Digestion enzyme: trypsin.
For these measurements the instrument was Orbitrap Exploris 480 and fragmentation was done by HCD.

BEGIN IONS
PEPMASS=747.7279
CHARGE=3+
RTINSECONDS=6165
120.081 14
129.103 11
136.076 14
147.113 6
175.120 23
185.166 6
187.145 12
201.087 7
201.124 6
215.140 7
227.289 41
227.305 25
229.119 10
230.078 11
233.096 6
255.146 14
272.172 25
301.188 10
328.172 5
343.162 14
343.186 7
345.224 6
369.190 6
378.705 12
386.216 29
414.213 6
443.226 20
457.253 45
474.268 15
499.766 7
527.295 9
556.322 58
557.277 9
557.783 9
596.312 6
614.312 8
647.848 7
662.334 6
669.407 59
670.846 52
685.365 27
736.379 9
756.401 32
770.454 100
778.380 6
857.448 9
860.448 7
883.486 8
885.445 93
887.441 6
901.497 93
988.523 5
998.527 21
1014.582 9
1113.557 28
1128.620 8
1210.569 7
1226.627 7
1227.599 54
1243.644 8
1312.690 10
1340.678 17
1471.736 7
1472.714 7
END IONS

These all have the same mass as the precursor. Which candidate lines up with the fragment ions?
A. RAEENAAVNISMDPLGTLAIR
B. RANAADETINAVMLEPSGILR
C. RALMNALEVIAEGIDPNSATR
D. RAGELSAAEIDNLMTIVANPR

D, RAGELSAAEIDNLMTIVANPR.

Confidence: 0.99
Assignments:
m/z 175.120: y1
m/z 187.145: internal TI-CO
m/z 201.087: internal AE
m/z 201.124: internal LS
m/z 215.140: internal TI
m/z 229.119: internal ID
m/z 230.078: internal DN
m/z 233.096: internal MT
m/z 255.146: y2-NH3
m/z 272.172: y2
m/z 343.162: internal IDN
m/z 343.186: b7²⁺
m/z 369.190: y3-NH3
m/z 378.705: b8²⁺
m/z 386.216: y3
m/z 414.213: b4
m/z 443.226: b9²⁺
m/z 457.253: y4
m/z 499.766: b10²⁺
m/z 527.295: b5
m/z 556.322: y5
m/z 557.277: b11²⁺
m/z 557.783: b11²⁺ M+1
m/z 596.312: b6-H2O
m/z 662.334: b13-NH3²⁺
m/z 669.407: y6
m/z 670.846: b13²⁺
m/z 685.365: b7
m/z 756.401: b8
m/z 770.454: y7
m/z 778.380: b15-NH3²⁺
m/z 857.448: a9
m/z 883.486: y8-H2O
m/z 885.445: b9
m/z 901.497: y8
m/z 998.527: b10
m/z 1014.582: y9
m/z 1113.557: b11
m/z 1128.620: y10
m/z 1210.569: b12-NH3
m/z 1226.627: y11-NH3
m/z 1227.599: b12
m/z 1243.644: y11
m/z 1312.690: a13
m/z 1340.678: b13
m/z 1471.736: b14